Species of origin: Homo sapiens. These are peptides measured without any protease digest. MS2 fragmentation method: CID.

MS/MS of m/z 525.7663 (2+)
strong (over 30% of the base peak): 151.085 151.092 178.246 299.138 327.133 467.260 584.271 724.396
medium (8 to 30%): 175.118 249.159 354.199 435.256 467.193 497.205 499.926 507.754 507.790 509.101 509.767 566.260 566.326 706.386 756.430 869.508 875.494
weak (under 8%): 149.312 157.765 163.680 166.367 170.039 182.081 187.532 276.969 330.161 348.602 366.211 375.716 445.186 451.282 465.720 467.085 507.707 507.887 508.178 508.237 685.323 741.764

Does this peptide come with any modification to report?
The answer is no.

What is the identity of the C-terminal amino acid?
L/I, that is, leucine or isoleucine.

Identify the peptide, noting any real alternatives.
YYSAVTPHL
Confidence: secure
Also possible: none

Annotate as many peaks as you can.
| m/z | ion |
|---|---|
| 724.396 | y7 |
| 327.133 | b2 |
| 467.260 | y4 |
| 299.138 | a2 |
| 584.271 | b5 |
| 566.326 | y5 |
| 706.386 | y7-18 |
| 467.193 | b4-18 |
| 566.260 | b5-18 |
| 685.323 | b6 |
| 366.211 | y3 |

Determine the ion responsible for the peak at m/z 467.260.
The peak at m/z 467.260 is the ion y4, which here means the last 4 residues (TPHL), charge 1+.

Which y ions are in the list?
y3, y4, y5 and y7.

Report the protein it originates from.
Polypyrimidine tract-binding protein 2 (PTBP2, Q9UKA9), residues 113 to 121.

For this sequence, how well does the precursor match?
Calculated m/z: 525.7664; error: -0.1 ppm.